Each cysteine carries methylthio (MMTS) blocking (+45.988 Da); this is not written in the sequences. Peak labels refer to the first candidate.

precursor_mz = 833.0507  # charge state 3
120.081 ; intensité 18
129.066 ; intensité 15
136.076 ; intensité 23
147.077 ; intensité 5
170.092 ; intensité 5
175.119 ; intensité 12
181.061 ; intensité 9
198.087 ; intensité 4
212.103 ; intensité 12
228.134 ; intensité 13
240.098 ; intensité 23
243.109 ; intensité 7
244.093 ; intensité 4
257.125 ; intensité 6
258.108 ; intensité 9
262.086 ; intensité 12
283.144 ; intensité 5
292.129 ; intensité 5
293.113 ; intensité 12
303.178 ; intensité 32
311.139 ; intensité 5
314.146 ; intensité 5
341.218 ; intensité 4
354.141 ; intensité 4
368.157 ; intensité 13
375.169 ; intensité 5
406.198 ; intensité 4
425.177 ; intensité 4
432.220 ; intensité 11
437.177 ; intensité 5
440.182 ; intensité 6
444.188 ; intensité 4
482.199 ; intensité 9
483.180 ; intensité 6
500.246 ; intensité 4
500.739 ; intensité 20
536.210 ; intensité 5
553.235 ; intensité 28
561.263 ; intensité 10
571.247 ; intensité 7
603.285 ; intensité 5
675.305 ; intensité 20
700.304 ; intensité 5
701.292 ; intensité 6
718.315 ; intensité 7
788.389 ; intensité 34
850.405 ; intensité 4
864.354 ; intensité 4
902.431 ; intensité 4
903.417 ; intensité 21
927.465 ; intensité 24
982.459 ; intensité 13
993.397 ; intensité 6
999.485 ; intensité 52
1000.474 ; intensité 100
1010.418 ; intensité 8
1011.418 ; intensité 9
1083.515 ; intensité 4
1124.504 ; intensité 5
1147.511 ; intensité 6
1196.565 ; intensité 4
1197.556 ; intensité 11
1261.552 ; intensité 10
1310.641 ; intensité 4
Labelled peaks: [(120.081, "imm F"), (136.076, "imm Y"), (175.119, "y1"), (228.134, "int(LN)"), (240.098, "b2-H2O"), (243.109, "int(QN)"), (244.093, "int(NE)"), (257.125, "int(QQ)"), (258.108, "b2"), (262.086, "int(NM(ox))"), (283.144, "int(FY-CO)"), (293.113, "int(YE)"), (303.178, "y2"), (311.139, "int(FY)"), (314.146, "int(QNA)"), (341.218, "int(ILN)"), (368.157, "b3-H2O"), (375.169, "int(LNM(ox))"), (406.198, "int(YEI)"), (432.220, "y3"), (440.182, "int(FYE)"), (482.199, "b4-H2O"), (483.180, "b4-NH3"), (500.739, "y8++"), (553.235, "b5-H2O"), (561.263, "y4"), (571.247, "b5"), (675.305, "y5"), (700.304, "b6-H2O"), (701.292, "b6-NH3"), (718.315, "b6"), (788.389, "y6"), (864.354, "b7-NH3"), (903.417, "y7"), (982.459, "y8-H2O"), (993.397, "b8-NH3"), (1000.474, "y8"), (1010.418, "b8"), (1011.418, "b8 13C"), (1147.511, "y9"), (1197.556, "y10-CH4SO"), (1261.552, "y10"), (1310.641, "y11-CH4SO")]
Sequence: EQQNAFYEILNM(ox)PN(deam)LNEEQR
How sure: high, 85%
Lower-ranked matches: EQQNAFYEILN(deam)M(ox)PNLNEEQR (very low, 10%)
Modifications: oxidation on M12 and deamidation on N14
Chemical formula: C106H161N29O39S
Intensity explained: 76%
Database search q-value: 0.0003
Source protein: Immunoglobulin G-binding protein A (spa, P38507)
Species: Staphylococcus aureus
Neutral mass: 2496.130 Da

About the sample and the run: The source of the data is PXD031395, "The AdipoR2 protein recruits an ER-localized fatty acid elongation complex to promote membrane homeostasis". Species in the dataset: Caenorhabditis elegans and Homo sapiens. The sample: strain: HEK293; material: cells; extract: anti-HA immunoprecipitate; method: Q Exactive HF, HCD. Digestion was done with trypsin. Which fragmentation method? HCD.